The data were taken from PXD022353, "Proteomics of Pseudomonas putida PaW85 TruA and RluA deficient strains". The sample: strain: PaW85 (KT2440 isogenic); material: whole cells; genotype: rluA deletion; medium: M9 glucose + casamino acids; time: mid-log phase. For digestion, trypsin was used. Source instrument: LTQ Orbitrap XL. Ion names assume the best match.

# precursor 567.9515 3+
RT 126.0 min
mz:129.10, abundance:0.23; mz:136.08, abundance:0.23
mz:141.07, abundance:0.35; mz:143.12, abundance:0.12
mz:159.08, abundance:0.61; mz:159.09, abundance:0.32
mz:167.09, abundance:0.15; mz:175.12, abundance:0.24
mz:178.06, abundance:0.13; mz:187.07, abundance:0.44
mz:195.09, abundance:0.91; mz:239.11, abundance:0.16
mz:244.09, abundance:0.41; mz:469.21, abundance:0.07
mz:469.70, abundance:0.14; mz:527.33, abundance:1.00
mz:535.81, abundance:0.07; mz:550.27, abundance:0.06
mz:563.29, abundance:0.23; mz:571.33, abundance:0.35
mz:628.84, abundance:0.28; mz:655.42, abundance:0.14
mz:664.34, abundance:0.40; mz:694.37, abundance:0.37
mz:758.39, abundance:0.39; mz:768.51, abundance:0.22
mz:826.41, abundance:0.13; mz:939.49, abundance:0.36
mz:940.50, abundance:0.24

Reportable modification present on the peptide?
None to report.

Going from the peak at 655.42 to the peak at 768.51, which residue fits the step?
The gap comes to 113.09. The residue that fits is leucine or isoleucine (L/I), residue mass 113.08.

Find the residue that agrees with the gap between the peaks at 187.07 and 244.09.
Subtraction gives 57.02, which matches the residue mass of glycine (G) (57.02).

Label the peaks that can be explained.
175.12 -> y1 +R, 527.33 -> y5, 655.42 -> y6 +K, 768.51 -> y7 +L, 535.81 -> y10^2 +GNM, 571.33 -> y11^2 +A, 628.84 -> y12^2 +D, 694.37 -> y13^2 +M, 758.39 -> y15^2 +GA, 187.07 -> b2 +GE, 244.09 -> b3 +G, 159.08 -> a2

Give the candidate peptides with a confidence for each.
GEGAMDAGNMLKPALAR
ID confidence: 0.99
Alternative assignments: -

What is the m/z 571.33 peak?
Ion y11^2 is the peak at m/z 571.33: the last 11 residues (AGNMLKPALAR), charge 2+.

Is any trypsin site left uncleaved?
Missed sites: 0.

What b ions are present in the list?
b2 and b3.